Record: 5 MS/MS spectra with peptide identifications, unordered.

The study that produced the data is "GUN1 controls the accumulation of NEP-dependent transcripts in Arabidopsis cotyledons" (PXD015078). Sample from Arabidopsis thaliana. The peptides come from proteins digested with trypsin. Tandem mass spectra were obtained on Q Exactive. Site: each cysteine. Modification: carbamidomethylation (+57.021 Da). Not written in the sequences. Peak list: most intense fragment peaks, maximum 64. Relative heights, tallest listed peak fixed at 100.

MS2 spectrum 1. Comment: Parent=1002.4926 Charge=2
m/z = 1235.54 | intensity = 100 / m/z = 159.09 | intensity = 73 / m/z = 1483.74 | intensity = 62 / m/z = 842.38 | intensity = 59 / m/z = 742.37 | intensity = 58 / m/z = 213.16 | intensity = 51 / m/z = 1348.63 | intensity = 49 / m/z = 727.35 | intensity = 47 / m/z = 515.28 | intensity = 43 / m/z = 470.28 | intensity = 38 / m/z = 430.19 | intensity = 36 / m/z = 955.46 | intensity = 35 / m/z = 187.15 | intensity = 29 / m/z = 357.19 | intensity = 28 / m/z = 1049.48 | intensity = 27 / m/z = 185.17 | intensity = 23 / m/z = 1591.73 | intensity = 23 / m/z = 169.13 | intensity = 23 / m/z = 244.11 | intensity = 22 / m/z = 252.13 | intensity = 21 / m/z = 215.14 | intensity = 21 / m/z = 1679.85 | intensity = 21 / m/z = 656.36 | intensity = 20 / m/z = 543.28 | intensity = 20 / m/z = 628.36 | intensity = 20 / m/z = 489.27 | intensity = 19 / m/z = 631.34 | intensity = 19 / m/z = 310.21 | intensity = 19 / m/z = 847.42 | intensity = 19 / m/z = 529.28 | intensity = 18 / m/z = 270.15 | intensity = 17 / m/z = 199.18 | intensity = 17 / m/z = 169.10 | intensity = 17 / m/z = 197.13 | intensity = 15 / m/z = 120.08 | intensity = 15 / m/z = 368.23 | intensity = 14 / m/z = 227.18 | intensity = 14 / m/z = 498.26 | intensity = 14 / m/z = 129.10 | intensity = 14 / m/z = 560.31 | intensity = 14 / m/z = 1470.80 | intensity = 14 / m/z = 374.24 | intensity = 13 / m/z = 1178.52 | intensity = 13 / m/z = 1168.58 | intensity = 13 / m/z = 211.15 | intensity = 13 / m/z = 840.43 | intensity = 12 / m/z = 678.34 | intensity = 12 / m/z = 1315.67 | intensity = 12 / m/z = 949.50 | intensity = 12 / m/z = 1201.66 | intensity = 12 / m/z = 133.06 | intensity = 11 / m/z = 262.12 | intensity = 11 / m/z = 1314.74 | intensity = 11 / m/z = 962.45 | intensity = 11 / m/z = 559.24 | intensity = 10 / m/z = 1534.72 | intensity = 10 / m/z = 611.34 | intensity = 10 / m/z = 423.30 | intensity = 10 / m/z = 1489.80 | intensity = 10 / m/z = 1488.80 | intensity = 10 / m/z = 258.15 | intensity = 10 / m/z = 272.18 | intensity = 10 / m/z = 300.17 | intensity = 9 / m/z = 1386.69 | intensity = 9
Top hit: ILWGWIGESDSEAADVQK
Posterior probability: 99%
Lower-ranked matches: none in contention
Modifications: none | Measured neutral mass: 2002.971 Da
Fragment ions:
m/z = 1235.54 | intensity = 100 | label = y12 / m/z = 159.09 | intensity = 73 | label = immonium W / m/z = 1483.74 | intensity = 62 | label = n/a / m/z = 842.38 | intensity = 59 | label = n/a / m/z = 742.37 | intensity = 58 | label = y7-H2O / m/z = 213.16 | intensity = 51 | label = n/a / m/z = 1348.63 | intensity = 49 | label = y13 / m/z = 727.35 | intensity = 47 | label = n/a / m/z = 515.28 | intensity = 43 | label = n/a / m/z = 470.28 | intensity = 38 | label = b4 / m/z = 430.19 | intensity = 36 | label = WGW internal / m/z = 955.46 | intensity = 35 | label = n/a / m/z = 187.15 | intensity = 29 | label = n/a / m/z = 357.19 | intensity = 28 | label = LWG internal / m/z = 1049.48 | intensity = 27 | label = y10 / m/z = 185.17 | intensity = 23 | label = n/a / m/z = 1591.73 | intensity = 23 | label = y15 / m/z = 169.13 | intensity = 23 | label = n/a / m/z = 244.11 | intensity = 22 | label = n/a / m/z = 252.13 | intensity = 21 | label = n/a / m/z = 215.14 | intensity = 21 | label = n/a / m/z = 1679.85 | intensity = 21 | label = n/a / m/z = 656.36 | intensity = 20 | label = b5 / m/z = 543.28 | intensity = 20 | label = y5-NH3 / m/z = 628.36 | intensity = 20 | label = a5 / m/z = 489.27 | intensity = 19 | label = y4 / m/z = 631.34 | intensity = 19 | label = y6 / m/z = 310.21 | intensity = 19 | label = n/a / m/z = 847.42 | intensity = 19 | label = y8 / m/z = 529.28 | intensity = 18 | label = n/a / m/z = 270.15 | intensity = 17 | label = n/a / m/z = 199.18 | intensity = 17 | label = a2 / m/z = 169.10 | intensity = 17 | label = n/a / m/z = 197.13 | intensity = 15 | label = n/a / m/z = 120.08 | intensity = 15 | label = n/a / m/z = 368.23 | intensity = 14 | label = n/a / m/z = 227.18 | intensity = 14 | label = b2 / m/z = 498.26 | intensity = 14 | label = n/a / m/z = 129.10 | intensity = 14 | label = y1-H2O / m/z = 560.31 | intensity = 14 | label = y5 / m/z = 1470.80 | intensity = 14 | label = n/a / m/z = 374.24 | intensity = 13 | label = y3 / m/z = 1178.52 | intensity = 13 | label = y11 / m/z = 1168.58 | intensity = 13 | label = n/a / m/z = 211.15 | intensity = 13 | label = n/a / m/z = 840.43 | intensity = 12 | label = n/a / m/z = 678.34 | intensity = 12 | label = n/a / m/z = 1315.67 | intensity = 12 | label = n/a / m/z = 949.50 | intensity = 12 | label = n/a / m/z = 1201.66 | intensity = 12 | label = n/a / m/z = 133.06 | intensity = 11 | label = n/a / m/z = 262.12 | intensity = 11 | label = n/a / m/z = 1314.74 | intensity = 11 | label = n/a / m/z = 962.45 | intensity = 11 | label = y9 / m/z = 559.24 | intensity = 10 | label = n/a / m/z = 1534.72 | intensity = 10 | label = y14 / m/z = 611.34 | intensity = 10 | label = n/a / m/z = 423.30 | intensity = 10 | label = n/a / m/z = 1489.80 | intensity = 10 | label = n/a / m/z = 1488.80 | intensity = 10 | label = n/a / m/z = 258.15 | intensity = 10 | label = y2-NH3 / m/z = 272.18 | intensity = 10 | label = n/a / m/z = 300.17 | intensity = 9 | label = n/a / m/z = 1386.69 | intensity = 9 | label = n/a

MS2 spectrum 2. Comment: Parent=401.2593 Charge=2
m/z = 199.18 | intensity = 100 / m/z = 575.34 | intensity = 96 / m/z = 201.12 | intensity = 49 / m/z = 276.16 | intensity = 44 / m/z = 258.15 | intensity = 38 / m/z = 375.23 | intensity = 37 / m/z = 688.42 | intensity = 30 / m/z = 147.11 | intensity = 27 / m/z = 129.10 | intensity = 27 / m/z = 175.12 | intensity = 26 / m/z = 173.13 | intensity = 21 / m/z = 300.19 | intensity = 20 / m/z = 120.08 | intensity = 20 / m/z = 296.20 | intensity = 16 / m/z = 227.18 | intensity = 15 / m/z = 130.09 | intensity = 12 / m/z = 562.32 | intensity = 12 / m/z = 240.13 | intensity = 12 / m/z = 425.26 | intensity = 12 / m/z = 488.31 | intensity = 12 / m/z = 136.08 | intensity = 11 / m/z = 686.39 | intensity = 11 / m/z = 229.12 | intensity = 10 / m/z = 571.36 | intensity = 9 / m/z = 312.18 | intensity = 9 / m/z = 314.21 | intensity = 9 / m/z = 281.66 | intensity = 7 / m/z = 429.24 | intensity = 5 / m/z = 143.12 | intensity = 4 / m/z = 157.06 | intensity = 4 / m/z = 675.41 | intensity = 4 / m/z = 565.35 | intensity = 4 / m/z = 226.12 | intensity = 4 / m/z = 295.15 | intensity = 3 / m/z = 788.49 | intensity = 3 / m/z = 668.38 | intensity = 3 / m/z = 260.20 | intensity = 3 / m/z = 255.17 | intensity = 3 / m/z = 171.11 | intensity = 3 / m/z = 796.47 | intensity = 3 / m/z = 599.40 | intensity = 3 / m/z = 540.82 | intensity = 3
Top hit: IISLVEK
Posterior probability: 99%
Lower-ranked matches: none in contention
Modifications: none | Measured neutral mass: 800.504 Da
Fragment ions:
m/z = 199.18 | intensity = 100 | label = a2 / m/z = 575.34 | intensity = 96 | label = y5 / m/z = 201.12 | intensity = 49 | label = IS internal / m/z = 276.16 | intensity = 44 | label = y2 / m/z = 258.15 | intensity = 38 | label = y2-H2O / m/z = 375.23 | intensity = 37 | label = y3 / m/z = 688.42 | intensity = 30 | label = y6 / m/z = 147.11 | intensity = 27 | label = y1 / m/z = 129.10 | intensity = 27 | label = y1-H2O / m/z = 175.12 | intensity = 26 | label = n/a / m/z = 173.13 | intensity = 21 | label = IS-CO internal / m/z = 300.19 | intensity = 20 | label = SLV internal / m/z = 120.08 | intensity = 20 | label = n/a / m/z = 296.20 | intensity = 16 | label = b3-H2O / m/z = 227.18 | intensity = 15 | label = b2 / m/z = 130.09 | intensity = 12 | label = y1-NH3 / m/z = 562.32 | intensity = 12 | label = n/a / m/z = 240.13 | intensity = 12 | label = n/a / m/z = 425.26 | intensity = 12 | label = n/a / m/z = 488.31 | intensity = 12 | label = y4 / m/z = 136.08 | intensity = 11 | label = n/a / m/z = 686.39 | intensity = 11 | label = n/a / m/z = 229.12 | intensity = 10 | label = VE internal / m/z = 571.36 | intensity = 9 | label = n/a / m/z = 312.18 | intensity = 9 | label = n/a / m/z = 314.21 | intensity = 9 | label = b3 / m/z = 281.66 | intensity = 7 | label = n/a / m/z = 429.24 | intensity = 5 | label = SLVE internal / m/z = 143.12 | intensity = 4 | label = n/a / m/z = 157.06 | intensity = 4 | label = n/a / m/z = 675.41 | intensity = 4 | label = n/a / m/z = 565.35 | intensity = 4 | label = n/a / m/z = 226.12 | intensity = 4 | label = n/a / m/z = 295.15 | intensity = 3 | label = n/a / m/z = 788.49 | intensity = 3 | label = n/a / m/z = 668.38 | intensity = 3 | label = n/a / m/z = 260.20 | intensity = 3 | label = n/a / m/z = 255.17 | intensity = 3 | label = n/a / m/z = 171.11 | intensity = 3 | label = n/a / m/z = 796.47 | intensity = 3 | label = n/a / m/z = 599.40 | intensity = 3 | label = n/a / m/z = 540.82 | intensity = 3 | label = n/a

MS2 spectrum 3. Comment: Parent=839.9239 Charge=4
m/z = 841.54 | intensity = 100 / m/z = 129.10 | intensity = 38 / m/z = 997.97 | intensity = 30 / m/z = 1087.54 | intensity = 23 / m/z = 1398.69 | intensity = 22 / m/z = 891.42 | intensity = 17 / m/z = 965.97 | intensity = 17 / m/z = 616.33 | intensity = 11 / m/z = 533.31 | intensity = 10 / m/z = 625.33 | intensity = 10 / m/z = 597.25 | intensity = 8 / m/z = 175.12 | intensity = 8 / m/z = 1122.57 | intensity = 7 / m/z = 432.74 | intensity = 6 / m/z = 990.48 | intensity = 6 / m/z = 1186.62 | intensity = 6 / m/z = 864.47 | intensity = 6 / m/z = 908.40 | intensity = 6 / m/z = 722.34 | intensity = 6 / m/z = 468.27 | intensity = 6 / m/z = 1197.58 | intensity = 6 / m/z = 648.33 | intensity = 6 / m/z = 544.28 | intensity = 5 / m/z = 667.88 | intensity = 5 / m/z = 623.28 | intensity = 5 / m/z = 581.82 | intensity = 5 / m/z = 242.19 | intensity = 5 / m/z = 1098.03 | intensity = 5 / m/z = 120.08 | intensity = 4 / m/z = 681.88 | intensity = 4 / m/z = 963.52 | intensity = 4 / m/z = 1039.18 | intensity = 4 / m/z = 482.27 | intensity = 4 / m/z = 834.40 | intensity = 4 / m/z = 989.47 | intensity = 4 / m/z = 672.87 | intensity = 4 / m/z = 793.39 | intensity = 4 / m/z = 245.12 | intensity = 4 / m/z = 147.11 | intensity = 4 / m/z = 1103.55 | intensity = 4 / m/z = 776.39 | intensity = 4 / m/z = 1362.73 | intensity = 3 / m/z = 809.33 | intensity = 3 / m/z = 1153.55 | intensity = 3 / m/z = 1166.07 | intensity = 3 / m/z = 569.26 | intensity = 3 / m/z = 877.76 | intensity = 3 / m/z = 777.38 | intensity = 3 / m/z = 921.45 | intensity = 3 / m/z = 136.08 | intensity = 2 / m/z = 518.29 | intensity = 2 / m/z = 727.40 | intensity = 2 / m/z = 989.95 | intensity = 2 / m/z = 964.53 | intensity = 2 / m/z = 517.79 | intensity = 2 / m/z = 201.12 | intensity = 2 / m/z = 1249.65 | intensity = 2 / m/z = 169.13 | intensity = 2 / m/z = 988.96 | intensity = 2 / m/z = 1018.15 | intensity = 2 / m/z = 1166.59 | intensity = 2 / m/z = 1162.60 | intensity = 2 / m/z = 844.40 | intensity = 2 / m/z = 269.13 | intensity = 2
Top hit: LKDELQHVAQSIPNM[Oxidation]THPDVPVGGEDSSAIR
Posterior probability: 99%
Lower-ranked matches: none in contention
Modifications: oxidation on M15 | Measured neutral mass: 3355.666 Da
Fragment ions:
m/z = 841.54 | intensity = 100 | label = n/a / m/z = 129.10 | intensity = 38 | label = n/a / m/z = 997.97 | intensity = 30 | label = y19^2+ / m/z = 1087.54 | intensity = 23 | label = y11 / m/z = 1398.69 | intensity = 22 | label = y14 / m/z = 891.42 | intensity = 17 | label = y9 / m/z = 965.97 | intensity = 17 | label = y19-CH4SO^2+ / m/z = 616.33 | intensity = 11 | label = b11-H2O^2+ / m/z = 533.31 | intensity = 10 | label = y5 / m/z = 625.33 | intensity = 10 | label = b11^2+ / m/z = 597.25 | intensity = 8 | label = PNM[Oxidation]TH internal / m/z = 175.12 | intensity = 8 | label = y1 / m/z = 1122.57 | intensity = 7 | label = n/a / m/z = 432.74 | intensity = 6 | label = b7^2+ / m/z = 990.48 | intensity = 6 | label = y10 / m/z = 1186.62 | intensity = 6 | label = y12 / m/z = 864.47 | intensity = 6 | label = b7 / m/z = 908.40 | intensity = 6 | label = n/a / m/z = 722.34 | intensity = 6 | label = n/a / m/z = 468.27 | intensity = 6 | label = n/a / m/z = 1197.58 | intensity = 6 | label = y23^2+ / m/z = 648.33 | intensity = 6 | label = y6 / m/z = 544.28 | intensity = 5 | label = y11^2+ / m/z = 667.88 | intensity = 5 | label = n/a / m/z = 623.28 | intensity = 5 | label = n/a / m/z = 581.82 | intensity = 5 | label = b10^2+ / m/z = 242.19 | intensity = 5 | label = b2 / m/z = 1098.03 | intensity = 5 | label = y21^2+ / m/z = 120.08 | intensity = 4 | label = n/a / m/z = 681.88 | intensity = 4 | label = b12^2+ / m/z = 963.52 | intensity = 4 | label = b8 / m/z = 1039.18 | intensity = 4 | label = y29^3+ / m/z = 482.27 | intensity = 4 | label = b8^2+ / m/z = 834.40 | intensity = 4 | label = y8 / m/z = 989.47 | intensity = 4 | label = y19-NH3^2+ / m/z = 672.87 | intensity = 4 | label = b12-H2O^2+ / m/z = 793.39 | intensity = 4 | label = n/a / m/z = 245.12 | intensity = 4 | label = n/a / m/z = 147.11 | intensity = 4 | label = n/a / m/z = 1103.55 | intensity = 4 | label = n/a / m/z = 776.39 | intensity = 4 | label = n/a / m/z = 1362.73 | intensity = 3 | label = b12 / m/z = 809.33 | intensity = 3 | label = n/a / m/z = 1153.55 | intensity = 3 | label = y22-NH3^2+ / m/z = 1166.07 | intensity = 3 | label = n/a / m/z = 569.26 | intensity = 3 | label = n/a / m/z = 877.76 | intensity = 3 | label = n/a / m/z = 777.38 | intensity = 3 | label = y7 / m/z = 921.45 | intensity = 3 | label = n/a / m/z = 136.08 | intensity = 2 | label = n/a / m/z = 518.29 | intensity = 2 | label = b9^2+ M+1 / m/z = 727.40 | intensity = 2 | label = b6 / m/z = 989.95 | intensity = 2 | label = n/a / m/z = 964.53 | intensity = 2 | label = n/a / m/z = 517.79 | intensity = 2 | label = b9^2+ / m/z = 201.12 | intensity = 2 | label = SI internal / m/z = 1249.65 | intensity = 2 | label = b11 / m/z = 169.13 | intensity = 2 | label = n/a / m/z = 988.96 | intensity = 2 | label = y19-H2O^2+ / m/z = 1018.15 | intensity = 2 | label = n/a / m/z = 1166.59 | intensity = 2 | label = n/a / m/z = 1162.60 | intensity = 2 | label = n/a / m/z = 844.40 | intensity = 2 | label = n/a / m/z = 269.13 | intensity = 2 | label = n/a

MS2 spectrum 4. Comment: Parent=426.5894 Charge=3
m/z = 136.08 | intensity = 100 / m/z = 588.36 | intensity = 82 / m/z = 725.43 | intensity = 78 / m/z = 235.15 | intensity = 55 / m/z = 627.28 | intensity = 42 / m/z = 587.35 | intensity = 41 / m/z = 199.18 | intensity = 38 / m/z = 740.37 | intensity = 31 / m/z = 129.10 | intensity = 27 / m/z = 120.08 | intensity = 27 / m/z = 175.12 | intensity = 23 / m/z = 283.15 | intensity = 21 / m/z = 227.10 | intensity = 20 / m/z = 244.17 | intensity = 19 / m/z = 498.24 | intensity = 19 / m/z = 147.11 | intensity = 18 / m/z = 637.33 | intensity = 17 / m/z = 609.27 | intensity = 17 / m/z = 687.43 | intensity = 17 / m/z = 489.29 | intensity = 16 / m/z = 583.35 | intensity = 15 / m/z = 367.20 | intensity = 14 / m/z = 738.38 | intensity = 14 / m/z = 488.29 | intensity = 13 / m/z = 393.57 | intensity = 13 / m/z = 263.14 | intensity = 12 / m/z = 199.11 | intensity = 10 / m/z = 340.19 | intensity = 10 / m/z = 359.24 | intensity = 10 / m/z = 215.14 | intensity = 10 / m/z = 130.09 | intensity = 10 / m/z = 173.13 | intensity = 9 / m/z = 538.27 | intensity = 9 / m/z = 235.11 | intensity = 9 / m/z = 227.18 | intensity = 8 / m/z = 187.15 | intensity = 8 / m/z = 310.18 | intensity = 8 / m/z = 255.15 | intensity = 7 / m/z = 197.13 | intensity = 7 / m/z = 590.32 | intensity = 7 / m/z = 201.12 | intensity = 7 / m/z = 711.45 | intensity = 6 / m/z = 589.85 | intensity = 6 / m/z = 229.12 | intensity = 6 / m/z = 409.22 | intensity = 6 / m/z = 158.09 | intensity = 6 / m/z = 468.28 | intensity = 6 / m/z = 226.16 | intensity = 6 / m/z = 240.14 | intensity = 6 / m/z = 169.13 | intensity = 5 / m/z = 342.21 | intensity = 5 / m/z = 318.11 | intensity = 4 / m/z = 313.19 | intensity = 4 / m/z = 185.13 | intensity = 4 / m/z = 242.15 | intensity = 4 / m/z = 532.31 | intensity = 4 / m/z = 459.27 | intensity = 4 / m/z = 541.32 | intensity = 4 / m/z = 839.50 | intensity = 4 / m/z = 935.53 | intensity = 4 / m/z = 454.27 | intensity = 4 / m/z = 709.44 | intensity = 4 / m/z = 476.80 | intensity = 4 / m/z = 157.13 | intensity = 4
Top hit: VPEIQKPELPK
Posterior probability: 90%
Lower-ranked matches: none in contention
Modifications: none | Measured neutral mass: 1276.746 Da
Fragment ions:
m/z = 136.08 | intensity = 100 | label = n/a / m/z = 588.36 | intensity = 82 | label = n/a / m/z = 725.43 | intensity = 78 | label = n/a / m/z = 235.15 | intensity = 55 | label = n/a / m/z = 627.28 | intensity = 42 | label = n/a / m/z = 587.35 | intensity = 41 | label = n/a / m/z = 199.18 | intensity = 38 | label = n/a / m/z = 740.37 | intensity = 31 | label = n/a / m/z = 129.10 | intensity = 27 | label = y1-H2O / m/z = 120.08 | intensity = 27 | label = n/a / m/z = 175.12 | intensity = 23 | label = n/a / m/z = 283.15 | intensity = 21 | label = n/a / m/z = 227.10 | intensity = 20 | label = n/a / m/z = 244.17 | intensity = 19 | label = y2 / m/z = 498.24 | intensity = 19 | label = n/a / m/z = 147.11 | intensity = 18 | label = y1 / m/z = 637.33 | intensity = 17 | label = n/a / m/z = 609.27 | intensity = 17 | label = n/a / m/z = 687.43 | intensity = 17 | label = n/a / m/z = 489.29 | intensity = 16 | label = n/a / m/z = 583.35 | intensity = 15 | label = y5 / m/z = 367.20 | intensity = 14 | label = n/a / m/z = 738.38 | intensity = 14 | label = n/a / m/z = 488.29 | intensity = 13 | label = n/a / m/z = 393.57 | intensity = 13 | label = y10^3+ / m/z = 263.14 | intensity = 12 | label = n/a / m/z = 199.11 | intensity = 10 | label = n/a / m/z = 340.19 | intensity = 10 | label = n/a / m/z = 359.24 | intensity = 10 | label = n/a / m/z = 215.14 | intensity = 10 | label = n/a / m/z = 130.09 | intensity = 10 | label = y1-NH3 / m/z = 173.13 | intensity = 9 | label = n/a / m/z = 538.27 | intensity = 9 | label = n/a / m/z = 235.11 | intensity = 9 | label = n/a / m/z = 227.18 | intensity = 8 | label = n/a / m/z = 187.15 | intensity = 8 | label = n/a / m/z = 310.18 | intensity = 8 | label = n/a / m/z = 255.15 | intensity = 7 | label = n/a / m/z = 197.13 | intensity = 7 | label = b2 / m/z = 590.32 | intensity = 7 | label = n/a / m/z = 201.12 | intensity = 7 | label = n/a / m/z = 711.45 | intensity = 6 | label = y6 / m/z = 589.85 | intensity = 6 | label = y10^2+ / m/z = 229.12 | intensity = 6 | label = n/a / m/z = 409.22 | intensity = 6 | label = n/a / m/z = 158.09 | intensity = 6 | label = n/a / m/z = 468.28 | intensity = 6 | label = n/a / m/z = 226.16 | intensity = 6 | label = y2-H2O / m/z = 240.14 | intensity = 6 | label = n/a / m/z = 169.13 | intensity = 5 | label = a2 / m/z = 342.21 | intensity = 5 | label = n/a / m/z = 318.11 | intensity = 4 | label = n/a / m/z = 313.19 | intensity = 4 | label = n/a / m/z = 185.13 | intensity = 4 | label = n/a / m/z = 242.15 | intensity = 4 | label = n/a / m/z = 532.31 | intensity = 4 | label = y9-H2O^2+ / m/z = 459.27 | intensity = 4 | label = n/a / m/z = 541.32 | intensity = 4 | label = y9^2+ / m/z = 839.50 | intensity = 4 | label = y7 / m/z = 935.53 | intensity = 4 | label = n/a / m/z = 454.27 | intensity = 4 | label = n/a / m/z = 709.44 | intensity = 4 | label = n/a / m/z = 476.80 | intensity = 4 | label = y8^2+ / m/z = 157.13 | intensity = 4 | label = n/a

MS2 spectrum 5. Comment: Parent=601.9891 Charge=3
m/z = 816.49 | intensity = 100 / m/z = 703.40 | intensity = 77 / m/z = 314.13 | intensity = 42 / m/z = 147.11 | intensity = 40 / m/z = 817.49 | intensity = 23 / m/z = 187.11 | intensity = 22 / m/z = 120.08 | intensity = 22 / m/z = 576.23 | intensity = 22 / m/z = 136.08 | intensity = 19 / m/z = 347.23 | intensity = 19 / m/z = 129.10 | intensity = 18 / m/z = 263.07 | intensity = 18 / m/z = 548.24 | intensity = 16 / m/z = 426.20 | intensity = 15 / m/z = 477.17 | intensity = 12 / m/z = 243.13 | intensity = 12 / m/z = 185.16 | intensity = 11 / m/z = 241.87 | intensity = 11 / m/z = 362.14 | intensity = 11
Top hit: DVDM[Oxidation]VIEAVIENISLK
Posterior probability: 90%
Lower-ranked matches: none in contention
Modifications: oxidation on M4 | Measured neutral mass: 1802.945 Da
Fragment ions:
m/z = 816.49 | intensity = 100 | label = y7 / m/z = 703.40 | intensity = 77 | label = y6 / m/z = 314.13 | intensity = 42 | label = n/a / m/z = 147.11 | intensity = 40 | label = y1 / m/z = 817.49 | intensity = 23 | label = n/a / m/z = 187.11 | intensity = 22 | label = a2 / m/z = 120.08 | intensity = 22 | label = n/a / m/z = 576.23 | intensity = 22 | label = b5 / m/z = 136.08 | intensity = 19 | label = n/a / m/z = 347.23 | intensity = 19 | label = y3 / m/z = 129.10 | intensity = 18 | label = y1-H2O / m/z = 263.07 | intensity = 18 | label = DM[Oxidation] internal / m/z = 548.24 | intensity = 16 | label = a5 / m/z = 426.20 | intensity = 15 | label = n/a / m/z = 477.17 | intensity = 12 | label = b4 / m/z = 243.13 | intensity = 12 | label = IE internal / m/z = 185.16 | intensity = 11 | label = n/a / m/z = 241.87 | intensity = 11 | label = n/a / m/z = 362.14 | intensity = 11 | label = VDM[Oxidation] internal